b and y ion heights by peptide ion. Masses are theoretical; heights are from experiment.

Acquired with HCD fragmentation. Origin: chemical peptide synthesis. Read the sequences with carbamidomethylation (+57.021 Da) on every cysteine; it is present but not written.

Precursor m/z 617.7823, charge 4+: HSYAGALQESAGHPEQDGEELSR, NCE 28
[175.119, 3] y1
[225.098, 3] b2
[262.151, 2] y2
[294.132, 5] b6^2
[350.674, 16] b7^2
[375.235, 6] y3
[414.704, 2] b8^2
[459.199, 3] b4
[479.225, 5] b9^2
[504.278, 12] y4
[516.220, 14] b5
[522.741, 2] b10^2
[580.265, 8] y10^2
[587.257, 100] b6
[590.263, 7] y16^3
[633.320, 4] y5
[648.794, 2] y11^2
[677.305, 10] y12^2
[690.342, 11] y6
[700.341, 34] b7
[712.824, 13] y13^2
[756.340, 52] y14^2
[805.369, 6] y7
[820.861, 62] y15^2
[884.890, 23] y16^2
[933.427, 5] y8
[1159.523, 22] y10

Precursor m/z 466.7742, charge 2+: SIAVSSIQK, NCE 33
[147.113, 9] y1
[201.123, 48] b2
[272.160, 20] b3
[275.171, 15] y2
[371.229, 1] b4
[388.255, 4] y3
[458.261, 4] b5
[475.287, 8] y4
[545.293, 1] b6
[562.320, 35] y5
[661.388, 26] y6
[732.425, 100] y7

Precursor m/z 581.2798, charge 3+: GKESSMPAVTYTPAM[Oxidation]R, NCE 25
[175.119, 1] y1
[186.124, 9] b2
[245.626, 20] y4^2
[296.150, 12] y5^2
[315.166, 3] b3
[359.165, 7] b7^2
[377.681, 7] y6^2
[393.191, 3] y3
[394.684, 9] b8^2
[402.198, 1] b4
[428.205, 9] y7^2
[444.218, 11] b9^2
[477.739, 4] y8^2
[489.230, 3] b5
[490.244, 100] y4
[494.742, 18] b10^2
[561.784, 9] y10^2
[576.274, 4] b11^2
[591.292, 77] y5
[620.271, 20] b6
[626.798, 10] b12^2
[627.305, 10] y11^2
[754.355, 54] y6
[788.361, 50] b8
[855.403, 57] y7
[887.429, 39] b9
[954.471, 7] y8
[988.477, 18] b10
[1151.540, 6] b11
[1252.588, 3] b12
[1253.602, 3] y11

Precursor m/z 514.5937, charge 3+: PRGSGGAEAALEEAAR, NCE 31
[175.119, 18] y1
[246.156, 7] y2
[256.632, 2] b6^2
[292.151, 7] b7^2
[317.193, 16] y3
[344.685, 11] y6^2
[356.672, 40] b8^2
[380.203, 2] y7^2
[392.191, 71] b9^2
[427.709, 25] b10^2
[446.236, 48] y4
[455.236, 2] b5
[484.251, 5] b11^2
[512.258, 10] b6
[515.762, 6] y10^2
[548.773, 3] b12^2
[575.278, 100] y5
[583.295, 28] b7
[613.294, 2] b13^2
[688.362, 70] y6
[712.337, 46] b8
[722.861, 5] y15^2
[759.400, 37] y7
[783.374, 30] b9
[830.437, 18] y8
[854.411, 43] b10
[967.496, 5] b11

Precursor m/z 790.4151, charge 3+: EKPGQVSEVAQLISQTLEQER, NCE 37
[175.119, 24] y1
[258.145, 5] b2
[304.162, 8] y2
[412.219, 3] b4
[428.214, 3] b8^2
[432.220, 20] y3
[477.748, 3] b9^2
[513.267, 5] b10^2
[561.263, 27] y4
[577.296, 6] b11^2
[639.346, 4] b6
[674.347, 29] y5
[726.378, 4] b7
[775.394, 42] y6
[855.421, 14] b8
[903.453, 20] y7
[954.489, 11] b9
[990.485, 100] y8
[1025.526, 13] b10
[1103.569, 35] y9
[1153.585, 14] b11
[1216.653, 11] y10
[1266.669, 4] b12
[1344.712, 4] y11

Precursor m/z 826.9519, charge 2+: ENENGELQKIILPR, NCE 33
[175.119, 22] y1
[244.093, 34] b2
[272.172, 100] y2
[373.135, 12] b3
[385.256, 94] y3
[490.834, 4] y8^2
[498.340, 83] y4
[544.200, 7] b5
[555.356, 2] y9^2
[578.286, 2] b10^2
[583.866, 13] y10^2
[611.424, 88] y5
[640.888, 28] y11^2
[673.242, 6] b6
[705.409, 19] y12^2
[739.519, 65] y6
[762.431, 11] y13^2
[786.326, 3] b7
[867.577, 68] y7
[914.385, 3] b8
[980.661, 67] y8
[1042.480, 3] b9
[1109.704, 19] y9
[1155.564, 12] b10
[1166.726, 52] y10
[1268.648, 10] b11
[1280.769, 34] y11
[1381.732, 4] b12
[1409.811, 12] y12

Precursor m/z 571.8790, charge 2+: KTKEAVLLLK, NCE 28
[147.113, 100] y1
[230.150, 17] b2
[260.197, 34] y2
[358.245, 9] b3
[373.281, 8] y3
[442.284, 13] b8^2
[457.308, 15] y8^2
[486.365, 9] y4
[507.832, 17] y9^2
[656.471, 11] y6
[657.393, 7] b6
[770.477, 20] b7
[785.513, 34] y7
[883.561, 44] b8
[913.608, 48] y8
[996.645, 33] b9
[1014.656, 60] y9

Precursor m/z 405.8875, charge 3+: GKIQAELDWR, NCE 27
[175.119, 13] y1
[186.124, 12] b2
[214.137, 2] b4^2
[238.616, 2] y3^2
[295.158, 5] y4^2
[299.208, 6] b3
[314.177, 2] b6^2
[361.198, 100] y2
[427.266, 8] b4
[476.225, 52] y3
[498.303, 12] b5
[589.309, 38] y4
[627.346, 15] b6
[718.352, 9] y5
[789.389, 4] y6

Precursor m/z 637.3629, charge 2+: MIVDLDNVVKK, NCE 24
[147.113, 6] y1
[245.132, 61] b2
[275.208, 7] y2
[344.200, 12] b3
[374.276, 5] y3
[408.253, 2] y7^2
[459.227, 10] b4
[465.766, 3] y8^2
[473.345, 1] y4
[515.301, 64] y9^2
[571.843, 19] y10^2
[587.388, 13] y5
[687.338, 7] b6
[702.414, 15] y6
[801.381, 1] b7
[815.499, 15] y7
[900.450, 5] b8
[930.525, 50] y8
[999.518, 5] b9
[1029.594, 100] y9
[1127.613, 2] b10
[1142.678, 6] y10

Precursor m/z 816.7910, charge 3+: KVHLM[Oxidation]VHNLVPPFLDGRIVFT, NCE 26
[120.066, 1] y1
[228.171, 1] b2
[267.134, 1] y2
[431.242, 2] b7^2
[488.263, 10] b8^2
[544.805, 29] b9^2
[582.824, 3] y10^2
[594.340, 41] b10^2
[631.351, 100] y11^2
[642.866, 3] b11^2
[692.409, 3] y6
[724.417, 1] b6
[807.436, 4] y7
[920.520, 1] y8
[975.519, 1] b8
[1067.588, 1] y9
[1088.603, 1] b9
[1164.641, 5] y10
[1187.672, 17] b10
[1261.694, 19] y11
[1360.762, 1] y12

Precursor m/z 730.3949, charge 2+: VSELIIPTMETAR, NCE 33
[175.119, 15] y1
[187.108, 6] b2
[316.150, 12] b3
[347.204, 2] y3
[403.197, 3] y7^2
[429.234, 21] b4
[542.318, 11] b5
[708.334, 2] y6
[805.387, 100] y7
[918.471, 49] y8
[1031.555, 24] y9
[1144.639, 8] y10
[1273.682, 2] y11

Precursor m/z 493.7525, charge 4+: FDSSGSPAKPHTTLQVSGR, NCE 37
[175.119, 23] y1
[232.140, 13] y2
[263.103, 51] b2
[319.172, 71] y3
[418.241, 83] y4
[464.597, 15] y13^3
[499.773, 16] y9^2
[546.299, 75] y5
[548.299, 39] y10^2
[612.346, 18] y11^2
[647.865, 7] y12^2
[659.383, 46] y6
[696.391, 41] y13^2
[760.431, 44] y7
[768.418, 12] y15^2
[811.934, 15] y16^2
[861.479, 42] y8
[998.538, 13] y9
[1095.591, 100] y10

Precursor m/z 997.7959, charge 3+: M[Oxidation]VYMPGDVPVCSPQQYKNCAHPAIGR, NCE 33
[175.119, 15] y1
[232.140, 17] y2
[247.111, 70] b2
[345.224, 5] y3
[410.174, 100] b3
[513.314, 78] y5
[650.373, 13] y6
[820.410, 8] y14^2
[863.926, 7] y15^2
[881.441, 10] y8
[943.941, 7] y16^2
[995.484, 18] y9
[1042.002, 52] y18^2
[1091.536, 7] y19^2
[1123.579, 9] y10
[1226.086, 20] y22^2
[1286.642, 15] y11
[1291.607, 7] y23^2
[1542.759, 7] y13
[1639.812, 16] y14
[1726.844, 7] y15

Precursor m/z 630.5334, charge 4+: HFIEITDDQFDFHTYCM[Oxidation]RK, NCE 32
[147.113, 32] y1
[285.135, 41] b2
[371.200, 12] b6^2
[387.175, 6] y5^2
[398.219, 25] b3
[527.261, 100] b4
[579.763, 10] y8^2
[637.276, 40] y9^2
[637.285, 40] b15^3
[640.345, 65] b5
[710.810, 48] y10^2
[823.368, 9] b13^2
[832.353, 16] y12^2
[856.420, 11] b7
[874.391, 19] y6
[889.867, 22] y13^2
[1011.450, 10] y7